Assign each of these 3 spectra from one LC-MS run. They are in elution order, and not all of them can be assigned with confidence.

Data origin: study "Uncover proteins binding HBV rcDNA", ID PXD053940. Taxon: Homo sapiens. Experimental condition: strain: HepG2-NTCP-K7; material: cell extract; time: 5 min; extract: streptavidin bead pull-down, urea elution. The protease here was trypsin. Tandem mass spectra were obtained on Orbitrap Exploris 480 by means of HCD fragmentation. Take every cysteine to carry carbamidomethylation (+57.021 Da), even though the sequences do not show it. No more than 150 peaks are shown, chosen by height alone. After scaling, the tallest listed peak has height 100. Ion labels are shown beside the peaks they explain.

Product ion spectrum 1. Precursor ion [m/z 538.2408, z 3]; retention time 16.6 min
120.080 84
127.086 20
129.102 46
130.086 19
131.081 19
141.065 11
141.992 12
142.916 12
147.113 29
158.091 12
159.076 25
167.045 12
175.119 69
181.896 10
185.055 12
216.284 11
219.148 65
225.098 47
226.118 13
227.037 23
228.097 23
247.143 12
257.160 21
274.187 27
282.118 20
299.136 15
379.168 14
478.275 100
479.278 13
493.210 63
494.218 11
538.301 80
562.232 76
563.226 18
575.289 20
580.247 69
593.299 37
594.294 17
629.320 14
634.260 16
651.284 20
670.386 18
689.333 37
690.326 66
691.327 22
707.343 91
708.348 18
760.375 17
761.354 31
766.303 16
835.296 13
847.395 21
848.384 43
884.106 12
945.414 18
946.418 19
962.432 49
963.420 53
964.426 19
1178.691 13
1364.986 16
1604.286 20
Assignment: no peptide assigned

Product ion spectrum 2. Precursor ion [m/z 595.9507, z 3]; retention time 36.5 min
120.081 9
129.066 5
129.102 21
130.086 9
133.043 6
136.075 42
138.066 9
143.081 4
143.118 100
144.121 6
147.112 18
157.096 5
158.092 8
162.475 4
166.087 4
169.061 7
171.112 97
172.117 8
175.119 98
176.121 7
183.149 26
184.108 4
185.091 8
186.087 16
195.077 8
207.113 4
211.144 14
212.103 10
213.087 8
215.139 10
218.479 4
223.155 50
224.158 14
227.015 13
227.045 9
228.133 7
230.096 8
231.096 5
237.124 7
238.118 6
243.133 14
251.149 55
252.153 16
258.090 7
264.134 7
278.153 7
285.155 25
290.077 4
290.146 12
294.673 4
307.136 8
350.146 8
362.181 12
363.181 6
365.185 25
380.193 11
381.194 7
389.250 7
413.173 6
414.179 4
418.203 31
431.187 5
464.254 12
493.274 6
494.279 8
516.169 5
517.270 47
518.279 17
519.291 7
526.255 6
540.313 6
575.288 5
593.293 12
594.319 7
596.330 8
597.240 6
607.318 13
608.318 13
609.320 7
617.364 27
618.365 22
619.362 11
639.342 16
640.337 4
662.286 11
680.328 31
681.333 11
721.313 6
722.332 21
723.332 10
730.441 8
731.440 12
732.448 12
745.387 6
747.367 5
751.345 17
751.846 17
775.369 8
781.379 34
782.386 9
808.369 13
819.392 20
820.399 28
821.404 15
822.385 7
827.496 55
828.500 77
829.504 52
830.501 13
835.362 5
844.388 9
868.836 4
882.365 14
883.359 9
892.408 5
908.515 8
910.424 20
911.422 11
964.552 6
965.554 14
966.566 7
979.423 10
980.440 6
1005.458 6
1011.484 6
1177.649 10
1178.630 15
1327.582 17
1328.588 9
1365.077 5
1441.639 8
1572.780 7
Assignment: unidentified

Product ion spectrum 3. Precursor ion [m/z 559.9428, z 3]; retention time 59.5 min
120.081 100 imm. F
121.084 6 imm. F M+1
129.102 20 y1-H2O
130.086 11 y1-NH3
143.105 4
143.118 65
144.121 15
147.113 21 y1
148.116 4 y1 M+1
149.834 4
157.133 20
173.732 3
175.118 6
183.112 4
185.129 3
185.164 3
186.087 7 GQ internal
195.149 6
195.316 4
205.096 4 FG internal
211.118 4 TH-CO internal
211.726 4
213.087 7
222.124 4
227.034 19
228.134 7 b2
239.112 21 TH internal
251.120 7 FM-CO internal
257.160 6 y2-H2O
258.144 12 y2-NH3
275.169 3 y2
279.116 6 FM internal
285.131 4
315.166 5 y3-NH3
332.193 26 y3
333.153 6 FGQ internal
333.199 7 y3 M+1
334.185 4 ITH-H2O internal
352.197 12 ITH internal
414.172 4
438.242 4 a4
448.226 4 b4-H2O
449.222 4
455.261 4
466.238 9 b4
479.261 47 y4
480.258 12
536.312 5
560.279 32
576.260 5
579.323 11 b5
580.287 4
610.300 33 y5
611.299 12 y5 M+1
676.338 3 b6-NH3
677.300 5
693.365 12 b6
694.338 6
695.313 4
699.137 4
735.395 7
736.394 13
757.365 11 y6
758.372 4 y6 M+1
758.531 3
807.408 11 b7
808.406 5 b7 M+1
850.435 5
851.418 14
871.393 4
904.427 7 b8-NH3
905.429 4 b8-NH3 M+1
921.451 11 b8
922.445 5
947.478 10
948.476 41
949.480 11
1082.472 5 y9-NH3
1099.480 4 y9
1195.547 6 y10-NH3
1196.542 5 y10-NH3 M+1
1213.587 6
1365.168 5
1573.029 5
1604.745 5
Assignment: [Carbamyl]-AITHLNNNFMFGQK
Estimated confidence: 80%